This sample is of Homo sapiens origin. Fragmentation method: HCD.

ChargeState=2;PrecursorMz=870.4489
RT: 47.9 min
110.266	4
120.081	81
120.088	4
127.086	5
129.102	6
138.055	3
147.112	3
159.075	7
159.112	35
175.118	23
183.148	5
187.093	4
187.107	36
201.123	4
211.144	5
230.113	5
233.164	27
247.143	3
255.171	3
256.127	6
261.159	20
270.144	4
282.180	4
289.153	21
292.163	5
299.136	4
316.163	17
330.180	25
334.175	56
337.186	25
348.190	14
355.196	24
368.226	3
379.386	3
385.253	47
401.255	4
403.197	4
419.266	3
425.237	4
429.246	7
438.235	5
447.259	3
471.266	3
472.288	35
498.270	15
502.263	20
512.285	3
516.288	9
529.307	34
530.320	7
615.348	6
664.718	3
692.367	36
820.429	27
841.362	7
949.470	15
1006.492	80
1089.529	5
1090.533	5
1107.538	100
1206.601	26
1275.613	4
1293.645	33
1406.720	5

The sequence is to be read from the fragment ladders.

With a charge of 2+, the precursor at m/z 870.4489 amounts to 1738.883 Da as a neutral molecule.

y ladder from the C-terminus, baseline water + proton = 19.018:
y1 175.118: +156.100 = R
y3 385.253: +210.135 = a gap that fits L/I + P (order open)
y4 472.288: +87.035 = S
y5 529.307: +57.019 = G
y6 692.367: +163.060 = Y
y7 820.429: +128.062 = Q
y8 949.470: +129.041 = E
y9 1006.492: +57.022 = G
y10 1107.538: +101.046 = T
y11 1206.601: +99.063 = V
y12 1293.645: +87.044 = S
y13 1406.720: +113.075 = L/I
Spacing between the final y ion and MH+: 333.17 = a stretch that the mass alone does not identify

b ladder (N-terminus first), start = proton (1.007):
b2 187.107: +186.100 = a gap that fits S + V (order open)
b3 334.175: +147.068 = F
b4 447.259: +113.084 = L/I

Putting the steps together: <gap 186.100>FLSVTGEQYGS<gap 210.135>R. This is not a full sequence. Mass does not tell L from I, so L stands for either.

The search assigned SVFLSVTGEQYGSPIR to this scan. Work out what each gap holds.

186.100 Da is SV, whose residues add up to 186.100.
210.135 Da is PI, whose residues add up to 210.137.
The whole peptide comes to 1738.889 Da, against 1738.883 measured.

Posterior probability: 99%
Explained peaks: Imm-F at 120.08, internal TG at 159.08, a2 at 159.11, y1 at 175.12, internal PI-CO at 183.15, b2 at 187.11, internal LS at 201.12, internal PI at 211.14, internal FL-CO at 233.16, internal VF at 247.14, internal FL at 261.16, b3-H2O at 316.16, internal FLS-H2O at 330.18, b3 at 334.18, internal FLS at 348.19, internal GSPI at 355.20, y3-NH3 at 368.23, y3 at 385.25, a4 at 419.27, b4-H2O at 429.25, b4 at 447.26, y4 at 472.29, y5-NH3 at 512.29, y5 at 529.31, b6-H2O at 615.35, y6 at 692.37, y7 at 820.43, y8 at 949.47, y9 at 1006.49, y10-H2O at 1089.53, y10-H2O isotope at 1090.53, y10 at 1107.54, y11 at 1206.60, y12 at 1293.65, y13 at 1406.72